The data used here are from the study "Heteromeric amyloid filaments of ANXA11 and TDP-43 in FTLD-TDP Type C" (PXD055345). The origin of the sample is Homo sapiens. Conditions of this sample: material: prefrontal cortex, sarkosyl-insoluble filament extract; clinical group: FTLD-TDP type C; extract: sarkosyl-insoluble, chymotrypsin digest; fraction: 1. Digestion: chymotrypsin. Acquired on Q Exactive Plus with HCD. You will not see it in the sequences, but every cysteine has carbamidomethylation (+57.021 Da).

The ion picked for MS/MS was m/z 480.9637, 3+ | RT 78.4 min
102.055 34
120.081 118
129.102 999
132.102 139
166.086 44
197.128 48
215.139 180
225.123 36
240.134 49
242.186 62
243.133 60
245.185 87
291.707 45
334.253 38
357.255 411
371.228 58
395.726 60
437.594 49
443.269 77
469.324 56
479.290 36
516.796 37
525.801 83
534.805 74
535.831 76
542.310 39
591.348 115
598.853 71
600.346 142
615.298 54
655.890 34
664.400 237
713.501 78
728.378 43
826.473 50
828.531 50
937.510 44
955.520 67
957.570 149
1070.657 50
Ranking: {"IKEIEDLRAKLL": 0.99}
Calculated monoisotopic mass: 1439.8712 Da
Error: -1.3 ppm
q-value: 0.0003
Stretches of unproven order: L7-A9
Marked peaks:
102.055 34 Imm-E
120.081 118 ?
129.102 999 ?
132.102 139 y1
166.086 44 ?
197.128 48 ?
215.139 180 int. EI-CO
225.123 36 int. EI-H2O
240.134 49 ?
242.186 62 b2
243.133 60 int. EI
245.185 87 y2
291.707 45 ?
334.253 38 ?
357.255 411 y6++
371.228 58 b3
395.726 60 ?
437.594 49 ?
443.269 77 y11+++
469.324 56 int. LRAK
479.290 36 y8++
516.796 37 ?
525.801 83 b9-H2O++
534.805 74 b9++
535.831 76 y9++
542.310 39 ?
591.348 115 y10-H2O++
598.853 71 b10++
600.346 142 ?
615.298 54 ?
655.890 34 y11-NH3++
664.400 237 y11++
713.501 78 y6
728.378 43 b6
826.473 50 ?
828.531 50 y7
937.510 44 ?
955.520 67 ?
957.570 149 y8
1070.657 50 y9